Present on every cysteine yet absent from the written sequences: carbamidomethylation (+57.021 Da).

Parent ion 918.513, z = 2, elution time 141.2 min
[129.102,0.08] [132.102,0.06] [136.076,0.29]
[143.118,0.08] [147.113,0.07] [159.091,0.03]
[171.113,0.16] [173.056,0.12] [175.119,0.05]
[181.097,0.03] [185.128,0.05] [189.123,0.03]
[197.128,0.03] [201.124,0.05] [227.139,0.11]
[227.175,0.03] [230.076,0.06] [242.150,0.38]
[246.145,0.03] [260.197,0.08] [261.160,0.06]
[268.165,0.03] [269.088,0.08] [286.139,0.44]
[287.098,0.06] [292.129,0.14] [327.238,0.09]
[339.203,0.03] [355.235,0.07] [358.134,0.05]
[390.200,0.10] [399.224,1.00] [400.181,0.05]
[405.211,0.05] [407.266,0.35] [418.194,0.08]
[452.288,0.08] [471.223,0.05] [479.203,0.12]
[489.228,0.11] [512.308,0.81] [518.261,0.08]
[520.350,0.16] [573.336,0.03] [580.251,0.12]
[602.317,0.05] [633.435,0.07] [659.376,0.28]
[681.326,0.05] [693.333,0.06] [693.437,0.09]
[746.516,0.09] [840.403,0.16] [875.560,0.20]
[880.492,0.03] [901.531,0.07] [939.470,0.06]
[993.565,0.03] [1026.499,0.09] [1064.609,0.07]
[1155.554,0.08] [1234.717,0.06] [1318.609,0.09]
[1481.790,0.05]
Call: AVALPLGALGGGSVALAGDGGL (99%)
Elemental formula: C81H138N22O26
Bonds covered: 12 of 21
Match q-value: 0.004
Taxon: Nematostella vectensis
Termini: one end was not made by the enzyme
Stretches of unproven order: A1-V2, L6-A8, L9-S13, V14-A15, G18-D19
Ions assigned: 132.10 y1, 143.12 a2, 171.11 b2, 189.12 y2, 242.15 b3, 246.15 y3, 327.24 a4, 355.24 b4, 400.18 y5-18, 418.19 y5, 452.29 b5, 471.22 y6-18, 489.23 y6, 602.32 y7, 693.44 b8, 1064.61 b13, 1234.72 b15, 1481.79 y18

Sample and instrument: The sample is from Nematostella vectensis. Proteolysis was carried out with trypsin. Spectra from Q Exactive, fragmentation method HCD.